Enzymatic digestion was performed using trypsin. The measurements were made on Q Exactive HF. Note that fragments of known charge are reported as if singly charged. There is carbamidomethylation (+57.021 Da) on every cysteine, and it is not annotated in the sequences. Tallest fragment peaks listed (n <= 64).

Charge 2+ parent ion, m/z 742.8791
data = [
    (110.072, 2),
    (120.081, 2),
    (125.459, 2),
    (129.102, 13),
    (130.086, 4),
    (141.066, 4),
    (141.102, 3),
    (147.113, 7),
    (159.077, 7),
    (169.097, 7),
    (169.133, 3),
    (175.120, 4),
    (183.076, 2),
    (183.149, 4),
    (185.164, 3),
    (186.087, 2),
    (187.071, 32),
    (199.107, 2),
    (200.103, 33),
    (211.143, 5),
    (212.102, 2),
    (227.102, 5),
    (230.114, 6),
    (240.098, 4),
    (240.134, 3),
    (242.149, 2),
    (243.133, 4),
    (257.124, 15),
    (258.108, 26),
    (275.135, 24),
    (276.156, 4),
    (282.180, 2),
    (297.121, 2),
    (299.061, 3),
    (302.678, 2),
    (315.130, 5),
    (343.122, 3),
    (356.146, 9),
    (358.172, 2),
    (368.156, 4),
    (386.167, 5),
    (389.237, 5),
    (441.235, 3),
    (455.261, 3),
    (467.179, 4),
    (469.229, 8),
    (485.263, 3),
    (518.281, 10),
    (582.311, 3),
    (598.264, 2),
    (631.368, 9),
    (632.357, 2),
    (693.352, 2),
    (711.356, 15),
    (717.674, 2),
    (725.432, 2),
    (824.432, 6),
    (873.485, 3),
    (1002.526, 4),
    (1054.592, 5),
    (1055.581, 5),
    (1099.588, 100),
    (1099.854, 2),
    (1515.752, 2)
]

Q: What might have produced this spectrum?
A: ADAQPEEIIEIEK (99%)

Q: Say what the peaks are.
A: [(129.102, "y1-H2O"), (130.086, "y1-NH3"), (147.113, "y1"), (159.077, "a2"), (187.071, "b2"), (199.107, "internal PE-CO"), (200.103, "internal AQ"), (227.102, "internal PE"), (230.114, "a3"), (240.098, "b3-H2O"), (243.133, "internal EI"), (258.108, "b3"), (276.156, "y2"), (315.130, "internal DAQ"), (356.146, "internal PEE"), (358.172, "a4"), (368.156, "b4-H2O"), (386.167, "b4"), (389.237, "y3"), (469.229, "internal PEEI"), (485.263, "internal EEII"), (518.281, "y4"), (582.311, "internal PEEII"), (631.368, "y5"), (711.356, "internal PEEIIE"), (873.485, "y7"), (1002.526, "y8"), (1099.588, "y9")]

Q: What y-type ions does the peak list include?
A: y1, y2, y3, y4, y5, y7, y8 and y9.

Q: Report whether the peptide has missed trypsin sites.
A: Zero missed sites.

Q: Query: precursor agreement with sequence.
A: The calculated value is m/z 742.8776, and the resulting error is +2.0 ppm.